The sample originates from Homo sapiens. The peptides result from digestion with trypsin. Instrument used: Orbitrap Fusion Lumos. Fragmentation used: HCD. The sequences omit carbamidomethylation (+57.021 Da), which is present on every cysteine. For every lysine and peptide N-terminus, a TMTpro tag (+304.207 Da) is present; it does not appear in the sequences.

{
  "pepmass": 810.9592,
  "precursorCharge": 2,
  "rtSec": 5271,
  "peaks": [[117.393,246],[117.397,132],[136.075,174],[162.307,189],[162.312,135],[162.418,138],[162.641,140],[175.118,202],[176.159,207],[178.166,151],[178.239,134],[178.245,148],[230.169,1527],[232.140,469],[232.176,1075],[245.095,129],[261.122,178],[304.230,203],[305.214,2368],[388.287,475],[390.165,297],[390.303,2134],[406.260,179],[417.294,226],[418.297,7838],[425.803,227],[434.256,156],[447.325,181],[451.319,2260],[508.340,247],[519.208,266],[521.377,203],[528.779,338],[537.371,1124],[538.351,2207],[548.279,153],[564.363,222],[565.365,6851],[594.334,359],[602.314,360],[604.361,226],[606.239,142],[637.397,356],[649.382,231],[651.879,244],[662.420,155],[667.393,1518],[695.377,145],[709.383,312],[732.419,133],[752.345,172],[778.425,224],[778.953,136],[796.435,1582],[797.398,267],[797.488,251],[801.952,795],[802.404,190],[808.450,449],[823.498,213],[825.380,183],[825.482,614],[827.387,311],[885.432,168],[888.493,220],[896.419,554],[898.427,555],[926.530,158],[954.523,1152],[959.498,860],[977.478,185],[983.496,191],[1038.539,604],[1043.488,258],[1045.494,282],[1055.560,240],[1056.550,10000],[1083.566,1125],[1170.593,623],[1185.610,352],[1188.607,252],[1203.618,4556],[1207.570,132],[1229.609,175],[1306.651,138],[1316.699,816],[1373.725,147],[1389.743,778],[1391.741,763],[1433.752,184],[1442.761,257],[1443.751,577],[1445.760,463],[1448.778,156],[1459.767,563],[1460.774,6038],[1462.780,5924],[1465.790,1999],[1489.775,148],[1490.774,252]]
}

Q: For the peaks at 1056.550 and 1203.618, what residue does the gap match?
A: The step is 147.068; phenylalanine (F) has residue mass 147.068 and matches it.

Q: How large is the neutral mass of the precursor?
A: 1619.904 Da, found by subtracting 1.00728 from the m/z and multiplying the difference by 2.

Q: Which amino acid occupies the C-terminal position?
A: Lysine, symbol K.

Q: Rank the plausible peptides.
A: LFPYEESK
Reliability: 99%

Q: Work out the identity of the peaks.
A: {"451.319": "y(1) +K", "538.351": "y(2) +S", "667.393": "y(3) +E", "796.435": "y(4) +E", "959.498": "y(5) +Y", "1056.550": "y(6) +P", "528.779": "y(6)(2+)", "1203.618": "y(7) +F", "602.314": "y(7)(2+)", "418.297": "b(1) +L", "565.365": "b(2) +F", "662.420": "b(3) +P", "825.482": "b(4) +Y", "954.523": "b(5) +E", "1083.566": "b(6) +E", "1170.593": "b(7) +S", "649.382": "y(3)-H2O", "778.425": "y(4)-H2O", "1038.539": "y(6)-H2O", "1185.610": "y(7)-H2O", "390.303": "a(1)", "537.371": "a(2)", "797.488": "a(4)", "926.530": "a(5)", "801.952": "precursor-H2O(2+)", "261.122": "internal-PY", "390.165": "internal-PYE", "519.208": "internal-PYEE", "606.239": "internal-PYEES", "136.075": "immonium Y", "305.214": "intact tag"}

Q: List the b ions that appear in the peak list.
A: b1, b2, b3, b4, b5, b6 and b7.

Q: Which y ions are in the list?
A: y1, y2, y3, y4, y5, y6 and y7.

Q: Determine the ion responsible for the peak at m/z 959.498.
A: The ion y(5) accounts for m/z 959.498: the last 5 residues (YEESK), charge 1+.